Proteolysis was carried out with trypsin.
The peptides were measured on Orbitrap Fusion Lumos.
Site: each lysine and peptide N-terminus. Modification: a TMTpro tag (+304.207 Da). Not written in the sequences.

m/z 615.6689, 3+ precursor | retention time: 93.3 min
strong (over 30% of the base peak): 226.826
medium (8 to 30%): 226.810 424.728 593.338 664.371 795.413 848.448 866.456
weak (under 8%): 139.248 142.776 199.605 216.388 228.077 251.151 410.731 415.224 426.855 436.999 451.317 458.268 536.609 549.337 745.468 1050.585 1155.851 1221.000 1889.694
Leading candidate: MLDTTLAMATVAFR
Reliability: good
Modifications: only the fixed ones
Chemical formula: C75[13C]7H138N18[15N]2O23S2
Calculated mass: 1843.9861 Da
Precursor error: -0.6 ppm
Share of listed intensity explained: 30%
Cleavages seen: 5 of 13
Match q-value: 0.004
Explained peaks: 424.728: y8-H2O++, 549.337: b2, 593.338: y5, 664.371: b3, 795.413: y7, 848.448: b5-H2O, 866.456: b5, 1050.585: b7